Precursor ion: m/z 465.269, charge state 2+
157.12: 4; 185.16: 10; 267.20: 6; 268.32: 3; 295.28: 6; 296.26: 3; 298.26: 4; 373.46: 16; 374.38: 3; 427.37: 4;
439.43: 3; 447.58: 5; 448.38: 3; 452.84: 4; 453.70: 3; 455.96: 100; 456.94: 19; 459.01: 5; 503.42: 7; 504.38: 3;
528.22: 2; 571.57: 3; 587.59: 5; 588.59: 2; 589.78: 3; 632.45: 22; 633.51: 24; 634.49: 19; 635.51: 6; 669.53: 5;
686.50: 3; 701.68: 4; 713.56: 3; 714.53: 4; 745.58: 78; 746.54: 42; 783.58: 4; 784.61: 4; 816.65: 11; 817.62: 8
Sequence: LALEEINK
Match probability: 0.99
Modified residues: none
Molecular formula: C41H72N10O14
Cleavages seen: 6 of 7
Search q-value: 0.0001
Precursor neutral mass: 928.523 Da
Residues whose order the peaks leave open: E5-I6
Peak labels: precursor-H2O^2 (455.96), y6 (745.58), y6 M+1 (746.54), y5 (632.45), y6^2 (373.46), y7 (816.65), b2 (185.16), y4 (503.42), b6 (669.53), b3 (298.26), a2 (157.12), b4 (427.37), b7 (783.58), y4 M+1 (504.38)

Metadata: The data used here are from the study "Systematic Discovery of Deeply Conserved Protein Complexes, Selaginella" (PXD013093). The specimen is from Selaginella moellendorffii. Recorded for this sample: run type: fraction series; material: green tissue; extract: native protein extract, size exclusion chromatography; fraction: SEC fraction 20. Proteins were proteolysed with trypsin. Spectra from Orbitrap Fusion Lumos. Fragment tolerance: 0.5 m/z.